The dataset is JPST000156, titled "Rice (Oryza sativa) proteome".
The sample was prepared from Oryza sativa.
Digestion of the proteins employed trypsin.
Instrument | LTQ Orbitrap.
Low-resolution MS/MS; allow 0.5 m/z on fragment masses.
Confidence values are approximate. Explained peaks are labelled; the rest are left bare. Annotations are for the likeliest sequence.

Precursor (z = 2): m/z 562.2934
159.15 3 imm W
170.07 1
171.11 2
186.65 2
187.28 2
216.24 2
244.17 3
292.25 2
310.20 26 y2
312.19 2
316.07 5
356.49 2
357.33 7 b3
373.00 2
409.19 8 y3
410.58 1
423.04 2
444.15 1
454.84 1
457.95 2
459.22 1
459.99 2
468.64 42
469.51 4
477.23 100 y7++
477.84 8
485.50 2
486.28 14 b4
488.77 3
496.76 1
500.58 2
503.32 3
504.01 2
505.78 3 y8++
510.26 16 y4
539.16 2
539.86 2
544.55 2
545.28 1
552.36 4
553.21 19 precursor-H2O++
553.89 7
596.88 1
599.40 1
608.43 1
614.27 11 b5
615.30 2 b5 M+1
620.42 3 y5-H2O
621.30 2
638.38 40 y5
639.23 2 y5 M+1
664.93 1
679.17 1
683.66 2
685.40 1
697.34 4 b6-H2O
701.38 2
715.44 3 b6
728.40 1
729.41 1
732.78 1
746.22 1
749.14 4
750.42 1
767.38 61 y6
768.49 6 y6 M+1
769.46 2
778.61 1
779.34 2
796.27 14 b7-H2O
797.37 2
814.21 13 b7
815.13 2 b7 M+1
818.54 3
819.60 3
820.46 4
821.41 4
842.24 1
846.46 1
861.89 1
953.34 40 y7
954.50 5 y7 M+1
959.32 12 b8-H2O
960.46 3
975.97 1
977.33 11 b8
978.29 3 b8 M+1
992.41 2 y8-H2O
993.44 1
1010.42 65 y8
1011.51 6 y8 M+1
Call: IGWEQTVYK
Probability correct: 99%
Mods: none
Molecular formula: C53H78N12O15
Matched intensity: 74%
Backbone bonds with an ion: 8 of 8
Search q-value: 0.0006
Precursor neutral mass: 1122.572 Da